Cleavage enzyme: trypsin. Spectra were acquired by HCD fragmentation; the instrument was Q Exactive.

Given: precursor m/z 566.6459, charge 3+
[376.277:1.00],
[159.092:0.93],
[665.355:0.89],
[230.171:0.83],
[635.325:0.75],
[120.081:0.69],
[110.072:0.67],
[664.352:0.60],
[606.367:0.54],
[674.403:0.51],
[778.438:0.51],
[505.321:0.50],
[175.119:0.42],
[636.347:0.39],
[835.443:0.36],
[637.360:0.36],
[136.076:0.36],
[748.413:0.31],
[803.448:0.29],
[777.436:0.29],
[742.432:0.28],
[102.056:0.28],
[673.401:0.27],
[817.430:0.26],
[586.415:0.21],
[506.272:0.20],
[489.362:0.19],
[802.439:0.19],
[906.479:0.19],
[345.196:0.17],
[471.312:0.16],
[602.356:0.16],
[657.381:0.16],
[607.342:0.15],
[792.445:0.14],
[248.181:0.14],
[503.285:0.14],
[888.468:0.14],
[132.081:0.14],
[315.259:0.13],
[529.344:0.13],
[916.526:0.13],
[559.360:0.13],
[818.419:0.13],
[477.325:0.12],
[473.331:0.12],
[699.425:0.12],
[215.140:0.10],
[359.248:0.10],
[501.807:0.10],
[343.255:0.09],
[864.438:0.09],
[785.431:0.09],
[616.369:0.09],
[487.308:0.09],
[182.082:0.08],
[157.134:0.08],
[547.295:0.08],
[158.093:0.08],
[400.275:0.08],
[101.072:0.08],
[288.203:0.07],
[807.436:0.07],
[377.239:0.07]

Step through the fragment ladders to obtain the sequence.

A neutral mass of 1696.916 Da follows from the precursor at m/z 566.6459 with charge 3+.

y ions read from the C-terminal end; the starting point is water plus a proton (19.018):
y1 376.277: +357.259 = K(+229.16)
y2 505.321: +129.044 = E
y3 606.367: +101.046 = T
y4 792.445: +186.078 = W
Final y -> MH+: 905.48 = a stretch of undetermined residues

b series read N-terminus first; origin at a proton (1.007):
b1 377.239: +376.232 = F with the terminal +229.16
b3 635.325: +258.086 = a gap consistent with E + E
b4 748.413: +113.088 = L/I
b5 835.443: +87.030 = S
b6 906.479: +71.036 = A

That gives [TMT6plex]-F[gap 258.086]LSAWTEK[TMT6plex]; these steps do not settle the rest. L stands for leucine or isoleucine, which have the same mass.

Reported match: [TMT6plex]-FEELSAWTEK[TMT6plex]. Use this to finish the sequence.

EE accounts for the 258.086 gap (calc. 258.085).
Its calculated mass is 1696.908 Da, and the precursor gives 1696.916.

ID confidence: confident, 99%
Fragment ions: 376.277 [y1], 159.092 [imm(W)], 230.171 [intact tag], 635.325 [b3], 120.081 [imm(F)], 606.367 [y3], 505.321 [y2], 835.443 [b5], 748.413 [b4], 102.056 [imm(E)], 817.430 [b5-H2O], 906.479 [b6], 792.445 [y4], 888.468 [b6-H2O], 359.248 [y1-NH3], 487.308 [y2-H2O], 377.239 [b1]